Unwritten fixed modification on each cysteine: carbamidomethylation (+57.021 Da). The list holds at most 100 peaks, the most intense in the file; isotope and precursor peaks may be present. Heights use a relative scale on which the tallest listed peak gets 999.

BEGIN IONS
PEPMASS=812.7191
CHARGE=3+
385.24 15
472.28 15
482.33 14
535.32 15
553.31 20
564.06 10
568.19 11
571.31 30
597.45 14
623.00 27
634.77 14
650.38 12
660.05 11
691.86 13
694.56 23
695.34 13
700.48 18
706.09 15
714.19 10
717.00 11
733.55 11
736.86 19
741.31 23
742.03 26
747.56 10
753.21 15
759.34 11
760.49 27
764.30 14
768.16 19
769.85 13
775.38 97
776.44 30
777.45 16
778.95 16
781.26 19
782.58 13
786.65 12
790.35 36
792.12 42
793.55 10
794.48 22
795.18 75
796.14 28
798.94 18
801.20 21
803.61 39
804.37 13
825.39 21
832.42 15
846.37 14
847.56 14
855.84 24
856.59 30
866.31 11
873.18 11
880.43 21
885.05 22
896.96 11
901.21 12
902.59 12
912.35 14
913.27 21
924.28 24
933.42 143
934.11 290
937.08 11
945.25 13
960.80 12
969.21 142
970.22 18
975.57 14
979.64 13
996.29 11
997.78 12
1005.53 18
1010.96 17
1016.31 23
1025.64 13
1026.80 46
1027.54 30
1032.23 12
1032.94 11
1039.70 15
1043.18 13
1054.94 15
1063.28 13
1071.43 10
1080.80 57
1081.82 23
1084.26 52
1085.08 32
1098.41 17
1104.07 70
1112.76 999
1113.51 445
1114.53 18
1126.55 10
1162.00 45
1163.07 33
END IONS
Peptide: IVGDDAPGETW(+31.99)HM(+15.99)VFSTEGLVK, probability 0.85
Calculated monoisotopic mass: 2435.1315 Da
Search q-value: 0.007
Protein: Ferredoxin--NADP reductase, chloroplastic (KP509_32G074200, A0A8T2QW06)
Residues: 112-133
Taxon: Ceratopteris richardii
Assignments: {"880.43": "y_8", "741.31": "y_12++", "792.12": "y_13++", "856.59": "y_14++", "885.05": "y_15++", "933.42": "y_16++", "969.21": "y_17++", "1084.26": "y_19++", "1112.76": "y_20++", "1162.00": "y_21++", "775.38": "y_21+++", "571.31": "b_6"}

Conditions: Organism: Ceratopteris richardii. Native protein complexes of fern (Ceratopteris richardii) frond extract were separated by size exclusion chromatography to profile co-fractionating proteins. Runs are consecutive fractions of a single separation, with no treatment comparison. The sample: run type: fraction series; material: frond extract; extract: native extract, size exclusion chromatography. Digest: trypsin. Data were collected on Orbitrap Fusion. Expect fragment mass errors of up to 0.5 m/z.